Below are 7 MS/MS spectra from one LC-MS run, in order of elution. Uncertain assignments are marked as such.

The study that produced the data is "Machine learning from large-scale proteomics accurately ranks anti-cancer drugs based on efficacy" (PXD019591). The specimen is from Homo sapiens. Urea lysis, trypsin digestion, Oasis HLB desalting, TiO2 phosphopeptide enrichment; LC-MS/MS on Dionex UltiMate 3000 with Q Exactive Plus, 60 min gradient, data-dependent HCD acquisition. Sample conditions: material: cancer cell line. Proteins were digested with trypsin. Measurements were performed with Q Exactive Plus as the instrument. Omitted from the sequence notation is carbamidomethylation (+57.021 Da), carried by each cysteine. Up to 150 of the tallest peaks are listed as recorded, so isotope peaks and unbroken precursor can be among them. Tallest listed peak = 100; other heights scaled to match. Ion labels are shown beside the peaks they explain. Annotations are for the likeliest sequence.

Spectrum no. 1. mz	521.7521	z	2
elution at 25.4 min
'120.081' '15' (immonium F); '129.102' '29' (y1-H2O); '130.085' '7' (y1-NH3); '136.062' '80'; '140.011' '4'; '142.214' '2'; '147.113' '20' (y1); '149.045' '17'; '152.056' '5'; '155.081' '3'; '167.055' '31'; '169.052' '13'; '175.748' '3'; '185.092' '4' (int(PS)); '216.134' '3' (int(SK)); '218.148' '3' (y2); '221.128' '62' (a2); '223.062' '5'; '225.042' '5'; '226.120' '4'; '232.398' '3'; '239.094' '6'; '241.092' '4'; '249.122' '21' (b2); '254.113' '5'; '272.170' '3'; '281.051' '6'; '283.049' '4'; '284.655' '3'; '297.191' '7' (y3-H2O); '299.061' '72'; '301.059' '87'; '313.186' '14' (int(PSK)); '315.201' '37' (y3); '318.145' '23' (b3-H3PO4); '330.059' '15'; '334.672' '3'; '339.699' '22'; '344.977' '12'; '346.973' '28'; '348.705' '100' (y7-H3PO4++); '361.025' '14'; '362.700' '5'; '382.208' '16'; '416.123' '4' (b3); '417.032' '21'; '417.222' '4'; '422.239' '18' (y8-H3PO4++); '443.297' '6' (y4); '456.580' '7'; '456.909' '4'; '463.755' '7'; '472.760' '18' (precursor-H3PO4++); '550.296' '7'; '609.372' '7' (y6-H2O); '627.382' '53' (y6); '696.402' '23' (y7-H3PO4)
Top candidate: TFS(+79.97)PSKPAK
Conf.: 99%
Mods: phosphorylation on S3
Theoretical neutral mass: 1041.4896 Da
Protein: Vacuolar fusion protein CCZ1 homolog (CCZ1, P86791)
Position in protein: 74-82
Order taken from the database: T1-F2, P4-S5

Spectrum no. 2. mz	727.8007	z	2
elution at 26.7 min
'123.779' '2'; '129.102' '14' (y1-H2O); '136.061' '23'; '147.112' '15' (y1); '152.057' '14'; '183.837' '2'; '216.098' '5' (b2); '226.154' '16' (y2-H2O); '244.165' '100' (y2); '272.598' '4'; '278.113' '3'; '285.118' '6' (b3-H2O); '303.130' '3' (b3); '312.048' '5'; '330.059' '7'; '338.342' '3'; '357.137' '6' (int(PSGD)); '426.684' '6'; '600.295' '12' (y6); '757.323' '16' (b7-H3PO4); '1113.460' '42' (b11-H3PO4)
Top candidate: SQSFTHS(+79.97)PSGDPK
Conf.: 65%
Could also be: SQSFT(+79.97)HSPSGDPK - 25%; other - 10%
Protein: Centrosomal protein of 170 kDa protein B (CEP170B, Q9Y4F5)
Position in protein: 419-431

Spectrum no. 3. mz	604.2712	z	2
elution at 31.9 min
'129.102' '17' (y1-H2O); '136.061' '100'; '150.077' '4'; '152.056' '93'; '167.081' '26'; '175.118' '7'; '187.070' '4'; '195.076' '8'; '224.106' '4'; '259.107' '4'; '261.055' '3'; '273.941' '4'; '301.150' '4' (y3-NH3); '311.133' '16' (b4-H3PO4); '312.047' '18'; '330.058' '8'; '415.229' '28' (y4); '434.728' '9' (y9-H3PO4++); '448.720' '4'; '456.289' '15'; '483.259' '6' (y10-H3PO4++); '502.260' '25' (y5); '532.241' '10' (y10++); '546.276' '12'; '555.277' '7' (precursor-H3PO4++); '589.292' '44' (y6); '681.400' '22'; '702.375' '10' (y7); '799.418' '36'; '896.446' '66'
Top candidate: SGPS(+79.97)PLSSPNGK
Conf.: 99%
Mods: phosphorylation on S4
Theoretical neutral mass: 1206.5282 Da
Protein: Ankyrin repeat domain-containing protein 17 (ANKRD17, O75179)
Position in protein: 1693-1704
Order taken from the database: S1-G2, P3-P5, P9-K12

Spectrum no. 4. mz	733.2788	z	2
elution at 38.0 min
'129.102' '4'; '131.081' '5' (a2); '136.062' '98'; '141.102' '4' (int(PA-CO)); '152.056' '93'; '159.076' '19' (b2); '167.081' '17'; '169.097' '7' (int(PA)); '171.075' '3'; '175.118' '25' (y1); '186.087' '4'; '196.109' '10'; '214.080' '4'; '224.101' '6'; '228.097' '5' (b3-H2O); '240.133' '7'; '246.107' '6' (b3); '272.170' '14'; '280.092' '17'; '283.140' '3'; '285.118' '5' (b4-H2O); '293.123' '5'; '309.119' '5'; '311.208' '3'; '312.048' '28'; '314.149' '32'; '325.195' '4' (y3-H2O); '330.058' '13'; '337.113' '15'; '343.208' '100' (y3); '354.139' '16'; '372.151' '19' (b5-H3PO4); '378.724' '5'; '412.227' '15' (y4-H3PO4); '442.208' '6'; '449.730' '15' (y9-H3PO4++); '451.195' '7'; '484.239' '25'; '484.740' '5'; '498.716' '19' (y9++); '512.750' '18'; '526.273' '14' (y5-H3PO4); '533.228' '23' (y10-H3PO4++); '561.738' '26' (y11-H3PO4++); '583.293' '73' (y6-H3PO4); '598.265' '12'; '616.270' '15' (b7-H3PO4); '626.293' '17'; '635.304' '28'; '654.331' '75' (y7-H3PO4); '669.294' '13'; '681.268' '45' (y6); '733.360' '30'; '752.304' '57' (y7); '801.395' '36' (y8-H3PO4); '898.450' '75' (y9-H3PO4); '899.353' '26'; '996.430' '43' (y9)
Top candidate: TGSGS(+79.97)PFAGNS(+79.97)PAR
Conf.: 99%
Mods: phosphorylation on S5 and phosphorylation on S11
Theoretical neutral mass: 1464.5436 Da
Protein: Zinc finger CCCH domain-containing protein 4 (ZC3H4, Q9UPT8)
Position in protein: 1265-1278
Order taken from the database: T1-G2, G4-S5, P6-F7, G9-S11, P12-A13

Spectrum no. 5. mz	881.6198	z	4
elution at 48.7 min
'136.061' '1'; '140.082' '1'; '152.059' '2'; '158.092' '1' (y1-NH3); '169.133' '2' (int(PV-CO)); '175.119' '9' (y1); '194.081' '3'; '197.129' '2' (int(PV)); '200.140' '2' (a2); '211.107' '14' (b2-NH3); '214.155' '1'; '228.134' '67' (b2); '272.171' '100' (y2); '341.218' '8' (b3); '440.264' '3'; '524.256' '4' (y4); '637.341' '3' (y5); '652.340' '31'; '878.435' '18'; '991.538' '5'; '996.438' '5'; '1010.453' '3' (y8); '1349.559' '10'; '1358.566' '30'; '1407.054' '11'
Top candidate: VQIPVS(+79.97)RPDPEPVS(+79.97)DNEEDSYDEEIHDPR
Conf.: 30%
Could also be: VQIPVS(+79.97)RPDPEPVSDNEEDS(+79.97)YDEEIHDPR - 25%; VQIPVSRPDPEPVS(+79.97)DNEEDS(+79.97)YDEEIHDPR - 10%; VQIPVS(+79.97)RPDPEPVSDNEEDSY(+79.97)DEEIHDPR - 10%; other - 25%

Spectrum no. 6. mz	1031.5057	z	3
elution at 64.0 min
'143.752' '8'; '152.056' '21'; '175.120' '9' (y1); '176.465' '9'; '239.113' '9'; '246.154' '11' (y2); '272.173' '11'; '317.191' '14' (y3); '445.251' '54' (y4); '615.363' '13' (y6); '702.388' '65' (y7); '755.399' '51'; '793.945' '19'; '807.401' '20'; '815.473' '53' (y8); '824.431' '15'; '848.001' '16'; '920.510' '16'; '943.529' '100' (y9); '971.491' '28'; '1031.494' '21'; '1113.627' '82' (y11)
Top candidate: VQNTS(+79.97)LEAIVQNASSDNQGIQLSAVQAAR
Conf.: 35%
Could also be: VQNT(+79.97)SLEAIVQNASSDNQGIQLSAVQAAR - 25%; VQNTSLEAIVQNASS(+79.97)DNQGIQLSAVQAAR - 15%; VQNTSLEAIVQNAS(+79.97)SDNQGIQLSAVQAAR - 15%
Protein: Importin subunit alpha-3 (KPNA4, O00629)
Position in protein: 68-96

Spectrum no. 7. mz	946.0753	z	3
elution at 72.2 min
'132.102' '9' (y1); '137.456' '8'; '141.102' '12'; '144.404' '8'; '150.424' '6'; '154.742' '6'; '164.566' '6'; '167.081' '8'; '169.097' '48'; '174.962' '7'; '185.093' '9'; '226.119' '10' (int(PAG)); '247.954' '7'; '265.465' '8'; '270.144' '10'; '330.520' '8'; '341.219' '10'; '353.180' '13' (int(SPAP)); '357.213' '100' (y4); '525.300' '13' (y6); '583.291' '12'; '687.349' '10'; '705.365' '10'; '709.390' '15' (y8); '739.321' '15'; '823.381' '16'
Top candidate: STS(+79.97)PSDSLPCSLAGSPAPS(+79.97)PAPSPAPAGL
Conf.: 10%
Could also be: STSPSDSLPCSLAGS(+79.97)PAPS(+79.97)PAPSPAPAGL - 10%; STSPSDS(+79.97)LPCSLAGSPAPS(+79.97)PAPSPAPAGL - 5%; STS(+79.97)PSDSLPCSLAGS(+79.97)PAPSPAPSPAPAGL - 5%; other - 70%